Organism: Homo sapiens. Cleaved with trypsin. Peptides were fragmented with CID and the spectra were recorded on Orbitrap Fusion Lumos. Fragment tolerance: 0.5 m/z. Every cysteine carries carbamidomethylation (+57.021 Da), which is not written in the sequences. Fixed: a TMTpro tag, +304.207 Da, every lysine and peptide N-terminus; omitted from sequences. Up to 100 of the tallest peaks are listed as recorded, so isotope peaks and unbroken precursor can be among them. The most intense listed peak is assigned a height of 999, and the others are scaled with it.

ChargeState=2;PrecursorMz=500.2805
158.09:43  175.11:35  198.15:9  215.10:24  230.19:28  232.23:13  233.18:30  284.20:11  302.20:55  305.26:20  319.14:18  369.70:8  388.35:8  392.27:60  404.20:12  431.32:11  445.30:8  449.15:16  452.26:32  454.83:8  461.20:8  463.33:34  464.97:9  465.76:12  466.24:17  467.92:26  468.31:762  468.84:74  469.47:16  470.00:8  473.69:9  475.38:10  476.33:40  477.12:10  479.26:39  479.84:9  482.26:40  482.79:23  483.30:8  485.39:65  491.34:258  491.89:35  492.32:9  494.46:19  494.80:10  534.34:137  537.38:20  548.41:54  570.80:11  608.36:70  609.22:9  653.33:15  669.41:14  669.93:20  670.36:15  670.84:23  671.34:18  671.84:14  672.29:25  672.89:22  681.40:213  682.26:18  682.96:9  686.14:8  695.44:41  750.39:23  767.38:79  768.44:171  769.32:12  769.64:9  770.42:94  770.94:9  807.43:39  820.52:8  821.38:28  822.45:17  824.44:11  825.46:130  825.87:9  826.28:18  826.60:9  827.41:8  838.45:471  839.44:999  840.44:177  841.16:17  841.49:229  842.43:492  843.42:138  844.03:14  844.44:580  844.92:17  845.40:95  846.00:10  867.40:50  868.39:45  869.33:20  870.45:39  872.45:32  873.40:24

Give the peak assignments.
175.11 is y1 +R | 608.36 is y6 | 392.27 is b1 +S | 463.33 is b2 +A | 534.34 is b3 +A | 681.40 is b4 +F | 768.44 is b5 +S | 825.46 is b6 +G | 158.09 is y1-NH3 | 215.10 is y2-NH3 | 302.20 is y3-NH3 | 750.39 is b5-H2O | 807.43 is b6-H2O | 491.34 is precursor-H2O 2+ | 609.22 is y6 iso1 | 682.26 is b4 iso1 | 769.32 is b5 iso1

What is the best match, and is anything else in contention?
SAAFSGR (0.99)